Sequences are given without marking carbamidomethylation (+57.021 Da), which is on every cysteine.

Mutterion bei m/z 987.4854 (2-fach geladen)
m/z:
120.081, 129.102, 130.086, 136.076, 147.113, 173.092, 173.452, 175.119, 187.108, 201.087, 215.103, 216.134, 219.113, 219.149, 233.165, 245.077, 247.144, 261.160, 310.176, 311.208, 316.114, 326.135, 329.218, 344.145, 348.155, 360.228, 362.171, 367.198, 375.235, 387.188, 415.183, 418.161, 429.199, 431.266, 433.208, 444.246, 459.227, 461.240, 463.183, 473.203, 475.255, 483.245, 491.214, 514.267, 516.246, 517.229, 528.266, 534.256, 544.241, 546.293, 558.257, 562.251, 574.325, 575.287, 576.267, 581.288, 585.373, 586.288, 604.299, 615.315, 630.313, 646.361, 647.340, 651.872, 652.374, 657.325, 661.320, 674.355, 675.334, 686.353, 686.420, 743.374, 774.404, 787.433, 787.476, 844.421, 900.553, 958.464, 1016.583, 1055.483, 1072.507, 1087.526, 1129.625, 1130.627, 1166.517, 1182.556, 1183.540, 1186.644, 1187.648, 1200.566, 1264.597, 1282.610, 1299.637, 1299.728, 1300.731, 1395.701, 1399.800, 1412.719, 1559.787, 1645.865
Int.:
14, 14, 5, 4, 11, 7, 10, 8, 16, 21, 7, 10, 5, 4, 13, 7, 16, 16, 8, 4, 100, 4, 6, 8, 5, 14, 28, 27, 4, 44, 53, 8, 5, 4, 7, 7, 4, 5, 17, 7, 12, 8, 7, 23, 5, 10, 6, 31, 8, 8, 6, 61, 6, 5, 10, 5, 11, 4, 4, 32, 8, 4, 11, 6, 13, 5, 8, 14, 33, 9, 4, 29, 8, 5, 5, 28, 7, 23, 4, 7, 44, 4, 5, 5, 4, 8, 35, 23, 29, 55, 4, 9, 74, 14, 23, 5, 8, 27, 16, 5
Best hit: AEDVFIVQNNTGATFGYK, 0.99
Mods: none
Formula: C89H132N22O29
Calculated monoisotopic mass: 1972.9531 Da
Share of listed intensity explained: 72%
Cleavages seen: 16 of 17
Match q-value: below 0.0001
Measured neutral mass: 1972.956 Da
Order taken from the database: A1-E2
Peak annotations:
120.081	imm F
129.102	y1-H2O
130.086	y1-NH3
136.076	imm Y
147.113	y1
173.092	a2
187.108	internal-DV-CO
201.087	b2
215.103	internal-DV
219.149	internal-VF-CO
233.165	internal-FI-CO
245.077	internal-ED
247.144	internal-VF
261.160	internal-FI
310.176	y2
316.114	b3
326.135	internal-EDV-H2O
344.145	internal-EDV
360.228	internal-VFI
362.171	internal-DVF
367.198	y3
387.188	a4
415.183	b4
475.255	internal-DVFI
491.214	internal-EDVF
514.267	y4
534.256	a5
544.241	b5-H2O
562.251	b5
615.315	y5
647.340	a6
657.325	b6-H2O
675.334	b6
686.353	y6
743.374	y7
774.404	b7
844.421	y8
958.464	y9
1055.483	y10-NH3
1072.507	y10
1182.556	y11-H2O
1183.540	y11-NH3
1200.566	y11
1282.610	y12-NH3
1299.637	y12
1395.701	y13-NH3
1412.719	y13
1559.787	y14

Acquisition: Species in the dataset: Sulfurospirillum multivorans and Sulfurospirillum cavolei NBRC 109482. Sample details: material: cells; extract: crude extract, short SDS gel cleanup. Peptides were generated by digestion with trypsin. MS/MS on Orbitrap Fusion, fragmentation by HCD.